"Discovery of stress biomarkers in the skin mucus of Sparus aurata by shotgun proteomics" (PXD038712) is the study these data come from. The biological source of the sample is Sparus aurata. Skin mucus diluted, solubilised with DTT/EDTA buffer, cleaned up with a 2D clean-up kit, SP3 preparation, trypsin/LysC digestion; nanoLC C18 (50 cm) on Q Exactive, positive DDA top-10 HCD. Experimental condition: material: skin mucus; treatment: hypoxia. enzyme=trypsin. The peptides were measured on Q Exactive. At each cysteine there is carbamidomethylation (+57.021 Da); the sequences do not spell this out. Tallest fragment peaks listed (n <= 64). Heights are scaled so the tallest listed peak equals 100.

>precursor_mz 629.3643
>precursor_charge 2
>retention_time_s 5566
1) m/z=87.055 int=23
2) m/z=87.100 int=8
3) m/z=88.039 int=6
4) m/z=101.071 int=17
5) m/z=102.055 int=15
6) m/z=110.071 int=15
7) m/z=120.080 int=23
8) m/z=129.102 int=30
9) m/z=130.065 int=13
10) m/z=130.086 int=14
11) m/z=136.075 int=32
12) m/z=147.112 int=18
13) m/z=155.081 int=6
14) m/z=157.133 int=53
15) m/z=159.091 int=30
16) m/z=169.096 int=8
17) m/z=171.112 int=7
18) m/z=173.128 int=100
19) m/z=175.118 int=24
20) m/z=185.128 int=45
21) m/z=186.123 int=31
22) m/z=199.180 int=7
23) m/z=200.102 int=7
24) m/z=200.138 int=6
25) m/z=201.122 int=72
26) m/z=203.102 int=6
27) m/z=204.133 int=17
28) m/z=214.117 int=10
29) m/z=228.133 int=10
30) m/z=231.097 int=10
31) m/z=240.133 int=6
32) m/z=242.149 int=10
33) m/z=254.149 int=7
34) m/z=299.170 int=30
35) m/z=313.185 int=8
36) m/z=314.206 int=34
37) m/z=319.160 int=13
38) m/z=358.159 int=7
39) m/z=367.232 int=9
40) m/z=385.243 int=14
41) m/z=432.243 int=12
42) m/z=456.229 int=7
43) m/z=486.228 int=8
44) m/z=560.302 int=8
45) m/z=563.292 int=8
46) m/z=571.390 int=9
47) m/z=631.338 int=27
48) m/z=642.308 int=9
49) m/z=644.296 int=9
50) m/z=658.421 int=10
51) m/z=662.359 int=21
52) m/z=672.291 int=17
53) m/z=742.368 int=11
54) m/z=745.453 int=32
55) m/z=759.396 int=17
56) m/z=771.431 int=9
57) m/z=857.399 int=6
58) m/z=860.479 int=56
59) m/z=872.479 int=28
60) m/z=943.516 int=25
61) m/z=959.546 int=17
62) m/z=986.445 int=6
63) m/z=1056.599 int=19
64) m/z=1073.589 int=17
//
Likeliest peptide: ALNVDSSGILLR 0.99
PTMs: none; Molecular formula: C54H96N16O18; Precursor error: +4.1 ppm; Matched intensity: 27%
Marked peaks:
imm. N: 87.055
imm. D: 88.039
a2: 157.133
y1: 175.118
b2: 185.128
b3: 299.170
y5: 571.390
y6: 658.421
y7: 745.453
y8: 860.479
y9: 959.546
y10: 1073.589